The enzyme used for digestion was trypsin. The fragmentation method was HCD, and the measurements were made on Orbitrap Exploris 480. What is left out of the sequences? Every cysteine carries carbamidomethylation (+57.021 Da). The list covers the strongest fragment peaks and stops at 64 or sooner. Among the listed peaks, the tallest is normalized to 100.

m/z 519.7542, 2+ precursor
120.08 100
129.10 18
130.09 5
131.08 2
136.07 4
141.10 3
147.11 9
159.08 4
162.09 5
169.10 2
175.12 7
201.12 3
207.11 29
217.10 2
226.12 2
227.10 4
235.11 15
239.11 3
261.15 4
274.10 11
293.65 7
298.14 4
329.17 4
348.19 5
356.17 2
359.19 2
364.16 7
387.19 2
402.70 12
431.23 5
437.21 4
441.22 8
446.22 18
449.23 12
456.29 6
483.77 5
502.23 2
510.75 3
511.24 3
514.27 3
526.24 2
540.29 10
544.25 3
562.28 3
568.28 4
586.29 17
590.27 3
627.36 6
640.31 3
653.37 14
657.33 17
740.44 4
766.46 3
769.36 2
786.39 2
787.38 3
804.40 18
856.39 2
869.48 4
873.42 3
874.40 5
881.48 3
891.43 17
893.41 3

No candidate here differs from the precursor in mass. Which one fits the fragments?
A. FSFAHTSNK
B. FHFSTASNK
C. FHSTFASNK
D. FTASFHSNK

Answer: A (FSFAHTSNK). Count the b and y ions that match: 14 for A, 5 for B, 5 for C and 5 for D.

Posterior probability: 99%
Fragment matches:
- 147.11: y1
- 261.15: y2
- 348.19: y3
- 449.23: y4
- 586.29: y5
- 293.65: y5^2
- 657.33: y6
- 329.17: y6^2
- 804.40: y7
- 402.70: y7^2
- 891.43: y8
- 446.22: y8^2
- 235.11: b2
- 590.27: b5
- 129.10: y1-H2O
- 130.09: y1-NH3
- 568.28: y5-H2O
- 640.31: y6-NH3
- 786.39: y7-H2O
- 787.38: y7-NH3
- 873.42: y8-H2O
- 437.21: y8-H2O^2
- 217.10: b2-H2O
- 364.16: b3-H2O
- 207.11: a2
- 562.28: a5
- 510.75: prec-H2O^2
- 511.24: prec-NH3^2
- 239.11: internal-HT
- 356.17: internal-FAH
- 120.08: immonium F